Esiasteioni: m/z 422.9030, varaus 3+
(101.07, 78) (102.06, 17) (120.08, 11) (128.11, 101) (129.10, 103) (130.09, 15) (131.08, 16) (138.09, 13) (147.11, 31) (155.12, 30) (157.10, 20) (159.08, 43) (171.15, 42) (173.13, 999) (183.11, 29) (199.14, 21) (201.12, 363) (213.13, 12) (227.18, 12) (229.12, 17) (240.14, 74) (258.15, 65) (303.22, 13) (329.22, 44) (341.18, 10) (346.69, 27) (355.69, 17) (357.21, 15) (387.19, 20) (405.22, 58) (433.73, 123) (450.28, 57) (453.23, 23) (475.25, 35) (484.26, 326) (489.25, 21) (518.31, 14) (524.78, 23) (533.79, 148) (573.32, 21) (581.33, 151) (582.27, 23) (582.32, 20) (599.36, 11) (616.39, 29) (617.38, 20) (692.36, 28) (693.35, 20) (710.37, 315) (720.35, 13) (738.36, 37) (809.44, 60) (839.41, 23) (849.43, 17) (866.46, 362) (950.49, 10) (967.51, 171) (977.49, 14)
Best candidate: TVVTGVEMFRK [secure, 99%]
Modified residues: none | Mass error: +5.5 ppm | Bond coverage: 9 of 10 | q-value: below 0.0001 | Species: Acididesulfobacillus acetoxydans | Observed mass: 1265.687 Da
Matched peaks:
imm. E 102.06
imm. F 120.08
y1-H2O 129.10
y1-NH3 130.09
int. TG-CO 131.08
y1 147.11
int. GV 157.10
int. TG 159.08
int. VV-CO 171.15
a2 173.13
b2-H2O 183.11
int. VV 199.14
b2 201.12
int. VE 229.12
int. VTG-H2O 240.14
int. VTG 258.15
y2 303.22
y5-H2O 2+ 346.69
y5 2+ 355.69
int. VVTG 357.21
int. TGVE 387.19
y6 2+ 405.22
y7 2+ 433.73
y3 450.28
y8-H2O 2+ 475.25
y8 2+ 484.26
y9-H2O 2+ 524.78
y9 2+ 533.79
y4 581.33
y5-H2O 692.36
y5 710.37
y6 809.44
y7-NH3 849.43
y7 866.46
y8-NH3 950.49
y8 967.51

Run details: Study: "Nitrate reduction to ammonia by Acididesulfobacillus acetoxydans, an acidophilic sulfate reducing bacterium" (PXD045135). The sample was prepared from Acididesulfobacillus acetoxydans. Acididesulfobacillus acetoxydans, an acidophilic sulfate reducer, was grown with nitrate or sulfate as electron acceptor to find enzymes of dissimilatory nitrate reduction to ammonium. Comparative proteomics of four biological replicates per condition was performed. Experimental condition: strain: DSM 29876; material: cells; medium: anoxic basal medium with glycerol and yeast extract; time: mid-exponential phase; treatment: nitrate as electron acceptor (20 mM nitrate). Cleavage enzyme: trypsin. The mass spectrometer used was Orbitrap Exploris 480, with HCD as the fragmentation method.